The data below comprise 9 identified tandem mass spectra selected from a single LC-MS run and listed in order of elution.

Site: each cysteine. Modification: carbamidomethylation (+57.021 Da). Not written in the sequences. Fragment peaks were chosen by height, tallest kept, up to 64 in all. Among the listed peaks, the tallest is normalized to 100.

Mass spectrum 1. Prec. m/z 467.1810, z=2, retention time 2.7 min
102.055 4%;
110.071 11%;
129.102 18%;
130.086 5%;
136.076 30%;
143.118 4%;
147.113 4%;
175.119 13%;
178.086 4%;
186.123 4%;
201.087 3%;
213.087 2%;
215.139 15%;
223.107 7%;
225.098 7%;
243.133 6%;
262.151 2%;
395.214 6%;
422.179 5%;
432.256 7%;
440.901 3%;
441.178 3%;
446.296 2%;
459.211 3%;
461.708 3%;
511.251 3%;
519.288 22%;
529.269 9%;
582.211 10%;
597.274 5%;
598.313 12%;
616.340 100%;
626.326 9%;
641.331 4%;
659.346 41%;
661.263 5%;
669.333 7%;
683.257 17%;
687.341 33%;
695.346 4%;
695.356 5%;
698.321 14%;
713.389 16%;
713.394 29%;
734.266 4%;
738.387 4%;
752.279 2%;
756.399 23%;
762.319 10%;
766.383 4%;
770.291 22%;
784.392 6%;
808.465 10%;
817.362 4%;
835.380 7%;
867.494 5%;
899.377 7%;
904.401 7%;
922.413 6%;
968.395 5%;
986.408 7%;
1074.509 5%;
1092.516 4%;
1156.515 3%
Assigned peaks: y_1 175.119; y_2 262.151; y_3 422.179; y_4 582.211; y_5 683.257; y_6 770.291; y_6-H2O 752.279; a_2 223.107; immonium Y 136.076
Interpretation: YSTCCSR
Chance of being right: 99%
Modified residues: only the fixed ones
Share of listed intensity explained: 16%
Bond coverage: 6 of 6
Likely also present: KREDSAPPSSVAR, charge 3, m/z 467.25; its peaks: y_4 432.256; y_5 519.288; b_4 529.269; y_6 616.340; b_6 687.341; y_7 713.394; b_7 784.392

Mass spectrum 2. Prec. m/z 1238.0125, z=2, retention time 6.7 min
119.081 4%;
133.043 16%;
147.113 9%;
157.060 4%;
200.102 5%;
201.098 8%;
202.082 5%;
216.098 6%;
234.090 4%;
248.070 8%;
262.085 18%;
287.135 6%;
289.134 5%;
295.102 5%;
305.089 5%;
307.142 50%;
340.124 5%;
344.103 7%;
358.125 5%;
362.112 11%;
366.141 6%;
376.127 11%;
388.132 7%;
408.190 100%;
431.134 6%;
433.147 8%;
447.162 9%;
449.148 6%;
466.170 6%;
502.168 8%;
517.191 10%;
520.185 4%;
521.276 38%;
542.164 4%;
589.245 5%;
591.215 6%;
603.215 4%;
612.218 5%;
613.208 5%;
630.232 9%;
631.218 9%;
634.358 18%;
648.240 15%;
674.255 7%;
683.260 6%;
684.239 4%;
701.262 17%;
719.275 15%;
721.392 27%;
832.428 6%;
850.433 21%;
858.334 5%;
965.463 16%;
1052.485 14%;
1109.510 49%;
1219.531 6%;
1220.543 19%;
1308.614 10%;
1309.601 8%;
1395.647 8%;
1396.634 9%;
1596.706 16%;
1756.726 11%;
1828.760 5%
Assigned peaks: y_1 147.113; y_2 307.142; y_3 408.190; y_4 521.276; y_5 634.358; y_6 721.392; y_7 850.433; y_8 965.463; y_9 1052.485; y_10 1109.510; y_12 1308.614; y_13 1395.647; y_15 1596.706; y_16 1756.726; b_3 202.082; b_4 362.112; b_5 449.148; b_7 648.240; b_8 719.275; y_2-H2O 289.134; y_7-H2O 832.428; y_11-NH3 1220.543; b_4-H2O 344.103; b_5-H2O 431.134; b_7-H2O 630.232; b_7-NH3 631.218; b_8-H2O 701.262; internal QA 200.102; internal SQ 216.098; internal TC-CO 234.090; internal SC 248.070; internal TC 262.085; internal SQA 287.135; internal GSC 305.089; internal CSQ 376.127; internal ACSN 433.147; internal CSQA 447.162; immonium C(cam) 133.043
Interpretation: GGSCSQAACSNSAQGSDESLITCK
Chance of being right: 98%
Modified residues: only the fixed ones
Share of listed intensity explained: 80%
Bond coverage: 18 of 23

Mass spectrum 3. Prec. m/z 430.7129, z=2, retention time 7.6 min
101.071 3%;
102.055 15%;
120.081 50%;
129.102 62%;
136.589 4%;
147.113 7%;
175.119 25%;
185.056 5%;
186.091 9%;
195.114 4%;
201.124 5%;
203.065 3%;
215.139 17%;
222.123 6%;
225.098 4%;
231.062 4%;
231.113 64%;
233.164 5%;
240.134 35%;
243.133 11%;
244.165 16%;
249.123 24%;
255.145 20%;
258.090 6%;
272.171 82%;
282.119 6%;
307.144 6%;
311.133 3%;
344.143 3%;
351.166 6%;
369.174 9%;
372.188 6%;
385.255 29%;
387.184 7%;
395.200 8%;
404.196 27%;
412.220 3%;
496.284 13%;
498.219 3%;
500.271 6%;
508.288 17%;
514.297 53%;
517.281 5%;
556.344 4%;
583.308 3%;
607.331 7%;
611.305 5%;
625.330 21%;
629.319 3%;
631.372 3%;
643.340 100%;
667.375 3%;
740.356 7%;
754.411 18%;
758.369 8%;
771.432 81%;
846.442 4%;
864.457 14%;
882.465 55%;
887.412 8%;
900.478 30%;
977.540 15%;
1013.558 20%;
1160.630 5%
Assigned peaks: y_1 147.113; y_2 307.144; y_3 404.196; y_4 517.281; b_2 231.062; b_3 344.143; y_1-H2O 129.102; a_2 203.065
Interpretation: DDLIPCK
Chance of being right: 90%
Modified residues: only the fixed ones
Share of listed intensity explained: 11%
Bond coverage: 5 of 6
Likely also present: EFLEKEELPR, charge 3, m/z 430.56; its peaks: y_1 175.119; y_2 272.171; y_3 385.255; y_4 514.297; y_5 643.340; y_6 771.432; y_7 900.478; y_8 1013.558; y_9 1160.630

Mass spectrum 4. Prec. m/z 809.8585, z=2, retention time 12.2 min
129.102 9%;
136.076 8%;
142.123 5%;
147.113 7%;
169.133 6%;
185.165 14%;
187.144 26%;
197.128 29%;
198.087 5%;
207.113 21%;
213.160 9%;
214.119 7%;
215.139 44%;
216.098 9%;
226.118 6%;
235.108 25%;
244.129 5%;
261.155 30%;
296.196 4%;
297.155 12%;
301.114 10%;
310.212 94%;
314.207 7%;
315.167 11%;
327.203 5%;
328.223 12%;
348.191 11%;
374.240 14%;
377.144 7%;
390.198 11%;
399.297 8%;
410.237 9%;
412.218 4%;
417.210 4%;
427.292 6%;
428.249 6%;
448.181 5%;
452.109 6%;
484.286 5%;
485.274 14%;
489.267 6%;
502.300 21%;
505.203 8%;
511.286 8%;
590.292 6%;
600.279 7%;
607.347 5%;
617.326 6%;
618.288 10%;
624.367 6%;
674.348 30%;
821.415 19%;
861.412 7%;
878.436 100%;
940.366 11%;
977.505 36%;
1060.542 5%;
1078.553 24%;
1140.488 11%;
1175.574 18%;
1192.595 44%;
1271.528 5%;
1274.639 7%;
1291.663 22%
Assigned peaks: y_1 147.113; y_3 390.198; y_4 489.267; y_7 940.366; y_9 1140.488; y_10 1271.528; b_2 235.108; b_3 348.191; y_1-H2O 129.102; a_2 207.113; immonium Y 136.076
Interpretation: AYLMSICCMVNEK
Chance of being right: 85%
Could also be: AYLMSICCMVENK, 5%
These differ by one swap of neighbours.
Modified residues: only the fixed ones
Share of listed intensity explained: 13%
Bond coverage: 7 of 12

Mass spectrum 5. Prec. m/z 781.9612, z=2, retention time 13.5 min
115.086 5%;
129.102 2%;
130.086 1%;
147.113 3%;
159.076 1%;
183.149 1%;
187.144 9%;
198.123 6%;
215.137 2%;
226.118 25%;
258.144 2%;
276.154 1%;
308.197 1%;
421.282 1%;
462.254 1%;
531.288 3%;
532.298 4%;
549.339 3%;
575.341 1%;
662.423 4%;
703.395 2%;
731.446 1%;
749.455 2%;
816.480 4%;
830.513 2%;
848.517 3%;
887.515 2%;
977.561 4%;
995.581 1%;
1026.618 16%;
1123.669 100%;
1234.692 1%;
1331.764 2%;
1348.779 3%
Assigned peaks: y_1 147.113; y_2 276.154; y_4 462.254; y_5 575.341; y_6 703.395; y_7 816.480; y_9 1026.618; y_10 1123.669; y_12 1348.779; b_2 215.137; y_1-H2O 129.102; y_1-NH3 130.086; y_2-H2O 258.144; y_11-NH3 1234.692; y_12-NH3 1331.764; a_2 187.144; internal PQ-CO 198.123; internal PQ 226.118; internal PPI 308.197; internal PPIL 421.282; internal PPILQ 549.339; internal PPILQL 662.423
Interpretation: TIPQPPILQLSVEK
Chance of being right: 99%
Modified residues: none
Share of listed intensity explained: 87%
Bond coverage: 9 of 13

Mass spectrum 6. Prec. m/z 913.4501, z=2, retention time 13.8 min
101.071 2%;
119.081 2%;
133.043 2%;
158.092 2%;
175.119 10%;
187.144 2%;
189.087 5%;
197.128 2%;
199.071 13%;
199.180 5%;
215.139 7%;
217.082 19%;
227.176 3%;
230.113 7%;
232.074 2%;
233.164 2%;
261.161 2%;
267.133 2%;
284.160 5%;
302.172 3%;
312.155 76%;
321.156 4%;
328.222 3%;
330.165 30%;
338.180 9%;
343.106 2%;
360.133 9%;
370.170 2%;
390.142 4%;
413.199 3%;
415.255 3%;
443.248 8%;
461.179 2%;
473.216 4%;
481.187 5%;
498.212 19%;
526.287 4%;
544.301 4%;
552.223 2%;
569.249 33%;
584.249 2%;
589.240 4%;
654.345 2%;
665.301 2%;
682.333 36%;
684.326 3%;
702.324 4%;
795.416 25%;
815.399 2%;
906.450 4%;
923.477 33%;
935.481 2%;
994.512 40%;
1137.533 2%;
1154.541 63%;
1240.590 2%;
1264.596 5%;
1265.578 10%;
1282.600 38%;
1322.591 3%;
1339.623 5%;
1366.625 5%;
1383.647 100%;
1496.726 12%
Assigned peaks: y_1 175.119; y_2 338.180; y_3 498.212; y_4 569.249; y_5 682.333; y_6 795.416; y_7 923.477; y_8 994.512; y_9 1154.541; y_10 1282.600; y_11 1383.647; y_12 1496.726; b_2 217.082; b_3 330.165; b_4 443.248; b_5 544.301; y_1-NH3 158.092; y_2-NH3 321.156; y_3-NH3 481.187; y_4-NH3 552.223; y_5-NH3 665.301; y_7-NH3 906.450; y_10-NH3 1265.578; y_11-NH3 1366.625; b_2-H2O 199.071; b_3-H2O 312.155; b_5-H2O 526.287; b_6-H2O 654.345; a_2 189.087; a_3 302.172; a_4 415.255; internal TL-CO 187.144; internal TL-H2O 197.128; internal LI-CO 199.180; internal TL 215.139; internal LI 227.176; internal TQ 230.113; internal CA 232.074; internal TLI 328.222; internal QCA 360.133; internal TQC 390.142; internal TQCA 461.179; internal CAQI 473.216; immonium Q 101.071; immonium C(cam) 133.043
Interpretation: DTLITQCAQILACYR
Chance of being right: 99%
Modified residues: only the fixed ones
Share of listed intensity explained: 92%
Bond coverage: 13 of 14

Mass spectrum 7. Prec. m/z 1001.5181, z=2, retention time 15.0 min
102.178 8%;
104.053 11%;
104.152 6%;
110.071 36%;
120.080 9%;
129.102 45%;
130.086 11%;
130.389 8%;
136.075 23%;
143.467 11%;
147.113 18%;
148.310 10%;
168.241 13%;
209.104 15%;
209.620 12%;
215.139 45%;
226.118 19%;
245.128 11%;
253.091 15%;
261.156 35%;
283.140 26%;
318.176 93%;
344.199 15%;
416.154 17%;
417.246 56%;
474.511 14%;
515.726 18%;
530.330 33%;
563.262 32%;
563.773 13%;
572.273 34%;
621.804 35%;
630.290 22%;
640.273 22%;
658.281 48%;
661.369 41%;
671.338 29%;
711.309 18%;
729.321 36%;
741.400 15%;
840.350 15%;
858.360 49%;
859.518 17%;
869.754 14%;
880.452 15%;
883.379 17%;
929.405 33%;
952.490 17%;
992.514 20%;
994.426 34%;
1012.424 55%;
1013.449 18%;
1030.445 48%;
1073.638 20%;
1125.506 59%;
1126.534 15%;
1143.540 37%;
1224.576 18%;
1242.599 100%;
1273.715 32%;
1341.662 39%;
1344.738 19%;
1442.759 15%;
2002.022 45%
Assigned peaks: y_1 147.113; y_2 261.156; y_3 318.176; y_4 417.246; y_5 530.330; y_6 661.369; y_10 1073.638; y_12 1273.715; y_13 1344.738; y_16²⁺ 880.452; b_5 658.281; b_6 729.321; b_7 858.360; b_8 929.405; b_9 1030.445; b_9²⁺ 515.726; b_10 1143.540; b_10²⁺ 572.273; b_11 1242.599; b_11²⁺ 621.804; b_12 1341.662; b_12²⁺ 671.338; y_1-H2O 129.102; y_1-NH3 130.086; b_5-H2O 640.273; b_6-H2O 711.309; b_7-H2O 840.350; b_9-H2O 1012.424; b_10-H2O 1125.506; b_10-H2O²⁺ 563.262; b_11-H2O 1224.576; a_2 215.139; a_5 630.290; parent-H2O²⁺ 992.514; parent 2002.022; internal HA 209.104; internal DH 253.091; internal VML 344.199; internal YDH 416.154; immonium M 104.053; immonium H 110.071; immonium Y 136.075
Interpretation: ELYDHAEATIVVMLVGNK
Chance of being right: 99%
Modified residues: none
Share of listed intensity explained: 81%
Bond coverage: 14 of 17

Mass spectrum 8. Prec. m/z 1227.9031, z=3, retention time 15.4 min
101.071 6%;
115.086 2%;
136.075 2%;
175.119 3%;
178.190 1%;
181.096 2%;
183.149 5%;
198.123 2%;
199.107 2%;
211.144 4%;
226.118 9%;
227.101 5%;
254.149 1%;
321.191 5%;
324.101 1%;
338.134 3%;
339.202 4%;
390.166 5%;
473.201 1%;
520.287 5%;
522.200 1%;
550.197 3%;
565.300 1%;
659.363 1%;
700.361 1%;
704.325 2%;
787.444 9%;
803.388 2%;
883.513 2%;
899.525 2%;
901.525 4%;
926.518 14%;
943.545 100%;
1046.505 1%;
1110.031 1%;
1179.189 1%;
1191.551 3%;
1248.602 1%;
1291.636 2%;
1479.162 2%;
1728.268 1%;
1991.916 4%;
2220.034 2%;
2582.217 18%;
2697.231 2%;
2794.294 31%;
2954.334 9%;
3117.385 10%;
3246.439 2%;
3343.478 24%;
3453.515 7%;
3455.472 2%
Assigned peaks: y_1 175.119; y_4 520.287; y_8 943.545; y_16 1991.916; y_18²⁺ 1110.031; y_19²⁺ 1191.551; y_21 2582.217; y_22 2697.231; y_23 2794.294; y_24 2954.334; y_25 3117.385; y_26 3246.439; y_27 3343.478; b_2 211.144; b_3 339.202; b_5 565.300; y_5-NH3 659.363; y_8-NH3 926.518; y_28-H2O 3453.515; b_3-H2O 321.191; a_2 183.149; internal PT-H2O 181.096; internal PQ-CO 198.123; internal PT 199.107; internal PQ 226.118; internal PE 227.101; internal YC 324.101; internal PEY 390.166; internal PEYC 550.197; internal PDSLYQ 704.325; immonium Q 101.071; immonium Y 136.075
Interpretation: LPQPEYCPDSLYQVMQQCWEADPAVRPTFR
Chance of being right: 90%
Modified residues: only the fixed ones
Share of listed intensity explained: 87%
Bond coverage: 14 of 29

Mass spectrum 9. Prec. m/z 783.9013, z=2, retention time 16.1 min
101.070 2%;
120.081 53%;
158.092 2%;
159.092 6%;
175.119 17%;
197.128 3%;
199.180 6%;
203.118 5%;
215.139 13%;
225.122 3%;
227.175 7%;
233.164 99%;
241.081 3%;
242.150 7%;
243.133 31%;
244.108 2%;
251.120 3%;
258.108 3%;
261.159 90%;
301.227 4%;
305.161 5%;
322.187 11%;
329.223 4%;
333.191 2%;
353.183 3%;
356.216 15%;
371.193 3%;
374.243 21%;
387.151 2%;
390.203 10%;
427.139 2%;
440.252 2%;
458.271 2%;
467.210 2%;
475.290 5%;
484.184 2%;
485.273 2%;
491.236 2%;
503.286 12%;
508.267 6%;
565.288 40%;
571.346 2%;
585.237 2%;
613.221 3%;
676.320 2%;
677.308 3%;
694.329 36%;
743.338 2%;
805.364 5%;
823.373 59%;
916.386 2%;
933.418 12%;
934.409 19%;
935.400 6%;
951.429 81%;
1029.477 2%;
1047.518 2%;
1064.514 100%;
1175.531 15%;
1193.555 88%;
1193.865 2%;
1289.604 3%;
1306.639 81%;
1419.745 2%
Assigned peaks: y_1 175.119; y_2 322.187; y_3 508.267; y_4 565.288; y_5 694.329; y_6 823.373; y_7 951.429; y_8 1064.514; y_9 1193.555; y_10 1306.639; b_2 261.159; b_3 374.243; b_4 503.286; y_1-NH3 158.092; y_2-NH3 305.161; y_3-NH3 491.236; y_5-H2O 676.320; y_5-NH3 677.308; y_6-H2O 805.364; y_7-H2O 933.418; y_7-NH3 934.409; y_7-H2O²⁺ 467.210; y_10-NH3 1289.604; b_4-H2O 485.273; a_2 233.164; a_4 475.290; internal LL-CO 199.180; internal LE-CO 215.139; internal LE-H2O 225.122; internal LL 227.175; internal LQ 242.150; internal LE 243.133; internal GW 244.108; internal QE 258.108; internal ELQ-H2O 353.183; internal LLE 356.216; internal ELQ 371.193; internal QEE 387.151; immonium Q 101.070; immonium F 120.081; immonium W 159.092
Interpretation: FLLELQEEGWFR
Chance of being right: 99%
Modified residues: none
Share of listed intensity explained: 92%
Bond coverage: 10 of 11

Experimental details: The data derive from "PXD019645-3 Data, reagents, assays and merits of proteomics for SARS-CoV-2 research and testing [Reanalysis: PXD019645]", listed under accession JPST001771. Sample details: material: cells. The proteins had been digested by trypsin. The mass spectrometer was Orbitrap Fusion Lumos.